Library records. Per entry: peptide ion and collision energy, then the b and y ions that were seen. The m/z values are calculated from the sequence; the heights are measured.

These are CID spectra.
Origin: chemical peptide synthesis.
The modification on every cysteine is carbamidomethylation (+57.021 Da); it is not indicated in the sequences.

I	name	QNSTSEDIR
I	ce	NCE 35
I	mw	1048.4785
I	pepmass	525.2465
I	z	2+
# m/z,Int.,label
175.119,222,y1
288.203,777,y2
403.230,333,y3
404.196,999,y7^2
431.188,111,b4
461.217,333,y8^2
532.273,222,y4
619.305,666,y5
720.352,222,y6
762.290,444,b7
807.384,222,y7
$$$$

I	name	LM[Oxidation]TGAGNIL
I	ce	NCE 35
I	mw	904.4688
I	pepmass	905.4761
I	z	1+
# m/z,Int.,label
487.287,12,y5
490.233,50,b5
544.309,75,y6
547.254,25,b6
645.357,487,y7
661.297,175,b7
774.381,999,b8
792.392,25,y8
$$$$

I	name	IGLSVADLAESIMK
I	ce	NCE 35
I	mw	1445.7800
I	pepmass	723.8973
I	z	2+
# m/z,Int.,label
278.153,40,y2
284.197,30,b3
371.229,40,b4
391.237,30,y3
453.734,20,y8^2
470.297,80,b5
478.269,210,y4
538.786,10,y10^2
541.334,50,b6
582.302,20,y11^2
607.312,200,y5
638.844,160,y12^2
656.361,90,b7
667.355,60,y13^2
678.349,280,y6
769.445,60,b8
791.433,160,y7
840.483,70,b9
906.460,460,y8
969.525,80,b10
977.497,999,y9
1056.557,30,b11
1076.566,210,y10
1163.598,290,y11
1169.641,30,b12
1276.682,10,y12
1300.682,60,b13
1333.703,40,y13
$$$$

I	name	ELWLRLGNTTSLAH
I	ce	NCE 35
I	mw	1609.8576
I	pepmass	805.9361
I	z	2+
# m/z,Int.,label
227.114,20,y2
340.198,30,y3
427.230,50,y4
429.213,30,b3
457.241,20,y9^2
528.278,40,y5
535.291,10,y10^2
542.297,30,b4
591.833,30,y11^2
592.825,20,b10^2
629.325,40,y6
636.341,30,b11^2
684.873,170,y12^2
692.883,30,b12^2
698.398,130,b5
728.401,50,b13^2
741.415,220,y13^2
743.368,50,y7
811.482,40,b6
868.504,70,b7
913.474,80,y9
982.547,90,b8
1069.575,70,y10
1083.595,60,b9
1182.659,40,y11
1184.642,90,b10
1271.674,100,b11
1368.738,30,y12
1384.758,320,b12
1455.795,999,b13
$$$$

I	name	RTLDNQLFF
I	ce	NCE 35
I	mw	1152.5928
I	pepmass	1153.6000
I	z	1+
# m/z,Int.,label
371.240,40,b3
486.267,999,b4
600.310,70,b5
728.369,60,b6
841.453,90,b7
988.521,370,b8
$$$$